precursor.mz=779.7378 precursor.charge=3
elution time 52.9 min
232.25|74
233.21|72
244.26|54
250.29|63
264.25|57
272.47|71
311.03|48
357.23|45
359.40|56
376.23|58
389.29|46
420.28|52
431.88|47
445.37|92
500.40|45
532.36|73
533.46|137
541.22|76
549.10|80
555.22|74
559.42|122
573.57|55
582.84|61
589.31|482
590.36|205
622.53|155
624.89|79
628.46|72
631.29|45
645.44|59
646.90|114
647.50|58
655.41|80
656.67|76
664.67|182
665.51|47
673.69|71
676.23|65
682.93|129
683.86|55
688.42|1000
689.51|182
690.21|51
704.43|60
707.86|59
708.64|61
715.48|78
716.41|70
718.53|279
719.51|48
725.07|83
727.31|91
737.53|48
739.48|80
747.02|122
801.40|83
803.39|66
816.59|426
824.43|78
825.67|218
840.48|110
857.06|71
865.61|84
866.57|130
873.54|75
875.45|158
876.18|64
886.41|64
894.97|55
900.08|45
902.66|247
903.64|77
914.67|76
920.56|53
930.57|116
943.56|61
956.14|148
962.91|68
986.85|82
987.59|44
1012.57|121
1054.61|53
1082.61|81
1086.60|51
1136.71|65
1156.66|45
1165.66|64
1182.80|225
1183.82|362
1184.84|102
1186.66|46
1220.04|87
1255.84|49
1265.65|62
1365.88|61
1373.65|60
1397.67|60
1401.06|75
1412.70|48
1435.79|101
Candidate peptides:
  VGFSGQARPTYTVATIVGC(cam)QPK	firm, 99%
PTMs: carbamidomethylation on C19 | Precursor error: -1.3 ppm | Backbone bonds with an ion: 12 of 21 | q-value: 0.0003 | Protein: Actin like 9 (ACTL9, A0A4X1VLN3) | Residues: 63-84 | Protein's organism: Sus scrofa | Observed mass: 2336.192 Da | Order not shown by the fragments: G2-A7, P9-Y11, C19-Q20, P21-K22
Ions assigned: 244.26: y2 | 532.36: y4 | 582.84: b11++ | 589.31: y5 | 590.36: y5 13C | 647.50: b7 | 682.93: b13++ | 688.42: y6 | 689.51: y6 13C | 718.53: b14++ | 747.02: y21+++ | 801.40: y7 | 803.39: b8 | 816.59: b16-H2O++ | 825.67: b16++ | 875.45: b17++ | 902.66: y8 | 1054.61: y10-H2O | 1156.66: y11-NH3 | 1265.65: b12 | 1435.79: b14

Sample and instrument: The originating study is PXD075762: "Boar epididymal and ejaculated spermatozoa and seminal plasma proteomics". This sample is of Sus scrofa domesticus origin. Sample details: strain: Pietrain; material: epididymal spermatozoa; health: mature fertile; fraction: gel band 17; extract: SDS extraction, SDS-PAGE in-gel tryptic digest. The proteins had been digested by trypsin. These are CID spectra acquired on LTQ Orbitrap Velos. Fragment tolerance: 0.5 m/z.